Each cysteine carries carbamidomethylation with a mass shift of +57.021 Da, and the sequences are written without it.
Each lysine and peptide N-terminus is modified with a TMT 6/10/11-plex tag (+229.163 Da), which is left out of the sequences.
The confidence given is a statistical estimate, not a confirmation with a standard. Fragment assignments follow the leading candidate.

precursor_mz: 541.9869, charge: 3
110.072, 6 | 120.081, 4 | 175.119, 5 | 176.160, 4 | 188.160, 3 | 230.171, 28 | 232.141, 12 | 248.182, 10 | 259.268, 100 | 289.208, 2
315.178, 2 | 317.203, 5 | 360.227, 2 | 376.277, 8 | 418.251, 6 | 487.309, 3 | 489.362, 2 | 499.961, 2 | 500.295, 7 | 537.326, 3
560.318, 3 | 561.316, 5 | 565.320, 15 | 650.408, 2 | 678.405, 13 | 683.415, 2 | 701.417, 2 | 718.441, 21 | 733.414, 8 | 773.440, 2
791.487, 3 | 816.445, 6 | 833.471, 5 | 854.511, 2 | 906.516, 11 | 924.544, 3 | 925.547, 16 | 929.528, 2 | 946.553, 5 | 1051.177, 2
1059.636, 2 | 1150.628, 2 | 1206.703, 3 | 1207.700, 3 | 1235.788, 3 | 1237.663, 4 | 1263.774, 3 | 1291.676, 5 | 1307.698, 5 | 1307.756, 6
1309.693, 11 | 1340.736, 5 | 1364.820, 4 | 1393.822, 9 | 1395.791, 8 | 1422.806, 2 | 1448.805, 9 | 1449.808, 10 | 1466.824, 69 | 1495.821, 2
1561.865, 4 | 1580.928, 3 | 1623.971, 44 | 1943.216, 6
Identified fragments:
m/z 175.119: y1
m/z 232.141: y2
m/z 718.441: y4
m/z 833.471: y5
m/z 946.553: y6
m/z 1059.636: y7
m/z 1206.703: y8
m/z 1307.756: y9
m/z 317.203: b1
m/z 418.251: b2
m/z 565.320: b3
m/z 678.405: b4
m/z 791.487: b5
m/z 906.516: b6
m/z 1263.774: b7
m/z 701.417: y4-NH3
m/z 816.445: y5-NH3
m/z 929.528: y6-NH3
m/z 289.208: a1
m/z 537.326: a3
m/z 650.408: a4
m/z 1235.788: a7
m/z 120.081: F immonium
m/z 230.171: cleaved tag
m/z 1207.700: y8 isotope
Candidates:
  STFLIDKEGR	0.99
Mods: only the fixed ones
Molecular formula: C67[13C]8H124N16[15N]2O21
Calculated mass: 1622.9398 Da
Precursor error: -0.5 ppm
Cleavages seen: 9 of 9
Protein match: Peroxiredoxin Bcp (ygaF, Q796Y8)
Protein positions: 121-130
Order taken from the database: none

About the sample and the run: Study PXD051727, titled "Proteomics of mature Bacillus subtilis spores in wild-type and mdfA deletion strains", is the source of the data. Species of origin: Bacillus subtilis PY79. Experimental condition: strain: PY79; material: mature spores; extract: high pH reversed-phase peptide fraction; fraction: 6. The protein sample was treated with trypsin for digestion. Measured on Orbitrap Fusion.